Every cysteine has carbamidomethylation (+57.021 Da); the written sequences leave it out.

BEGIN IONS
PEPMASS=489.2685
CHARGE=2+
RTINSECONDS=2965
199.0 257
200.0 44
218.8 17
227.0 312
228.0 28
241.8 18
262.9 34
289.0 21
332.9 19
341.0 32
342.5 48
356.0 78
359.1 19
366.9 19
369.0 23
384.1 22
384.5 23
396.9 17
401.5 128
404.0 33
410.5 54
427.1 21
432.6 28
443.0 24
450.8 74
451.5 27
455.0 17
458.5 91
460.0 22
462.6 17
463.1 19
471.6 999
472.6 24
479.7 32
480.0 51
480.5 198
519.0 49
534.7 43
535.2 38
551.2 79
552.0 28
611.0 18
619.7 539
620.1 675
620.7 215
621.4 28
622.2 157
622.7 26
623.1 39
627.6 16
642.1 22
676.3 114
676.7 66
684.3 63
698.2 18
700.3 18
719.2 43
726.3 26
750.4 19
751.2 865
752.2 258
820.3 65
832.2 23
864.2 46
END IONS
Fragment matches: 289.0 [y3] | 404.0 [y4] | 551.2 [y5] | 622.2 [y6] | 751.2 [y7] | 864.2 [y8] | 432.6 [y8(2+)] | 227.0 [b2] | 356.0 [b3] | 427.1 [b4] | 199.0 [a2] | 552.0 [y5 13C] | 752.2 [y7 13C]
Leading candidate: LLEAFDAAK (prob. 0.99)
Monoisotopic mass: 976.5229 Da
Error: -0.5 ppm
Matched intensity: 34%
Bonds covered: 6 of 8
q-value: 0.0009
Precursor neutral mass: 976.522 Da
Order taken from the database: A7-K9

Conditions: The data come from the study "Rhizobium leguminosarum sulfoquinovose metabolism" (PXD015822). This one is from Rhizobium cf. leguminosarum. Whole-cell lysates in SDS buffer, acetone precipitation, urea/thiourea resuspension, TCEP reduction, chloroacetamide alkylation, overnight trypsin digestion, C18 StageTip cleanup; label-free DDA on LTQ Orbitrap Elite. Proteins were proteolysed with trypsin. The measurements used LTQ Orbitrap Elite as the mass spectrometer and CID for fragmentation. Fragments were measured at unit resolution, so match them within 0.5 m/z.